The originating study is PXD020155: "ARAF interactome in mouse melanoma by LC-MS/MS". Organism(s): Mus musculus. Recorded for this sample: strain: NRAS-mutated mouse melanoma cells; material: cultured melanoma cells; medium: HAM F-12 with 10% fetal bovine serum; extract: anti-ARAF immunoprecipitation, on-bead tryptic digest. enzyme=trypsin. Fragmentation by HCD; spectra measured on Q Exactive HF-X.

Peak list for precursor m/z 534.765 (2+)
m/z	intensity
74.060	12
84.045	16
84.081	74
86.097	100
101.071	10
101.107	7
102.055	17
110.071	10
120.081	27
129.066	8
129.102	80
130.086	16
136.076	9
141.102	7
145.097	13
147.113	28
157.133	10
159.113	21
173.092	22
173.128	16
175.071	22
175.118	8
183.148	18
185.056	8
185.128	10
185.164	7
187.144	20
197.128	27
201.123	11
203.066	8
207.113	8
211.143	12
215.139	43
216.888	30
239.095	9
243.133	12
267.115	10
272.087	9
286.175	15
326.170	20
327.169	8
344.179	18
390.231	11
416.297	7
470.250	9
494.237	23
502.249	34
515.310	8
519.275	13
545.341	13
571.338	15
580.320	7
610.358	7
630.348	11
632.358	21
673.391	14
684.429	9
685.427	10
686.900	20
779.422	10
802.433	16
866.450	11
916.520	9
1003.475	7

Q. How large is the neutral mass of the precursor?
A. 1067.515 Da, which is the difference m/z − 1.00728 multiplied by 2.

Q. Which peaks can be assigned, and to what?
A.
147.113  y(1)+ +K
390.231  y(4)+ +SGV
519.275  y(5)+ +E
632.358  y(6)+ +L
779.422  y(7)+ +F
866.450  y(8)+ +S
203.066  b(2)+ +DS
129.102  y(1)-H2O+
130.086  y(1)-NH3+
286.175  y(3)-NH3+
502.249  y(5)-NH3+
185.056  b(2)-H2O+
272.087  b(3)-H2O+
175.071  a(2)+
84.045  Imm-E-H2O
84.081  Imm-K-NH3
86.097  Imm-L/I
101.107  Imm-K
102.055  Imm-E
120.081  Imm-F

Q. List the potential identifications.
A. DSSFLESGVK
Assignment confidence: 0.99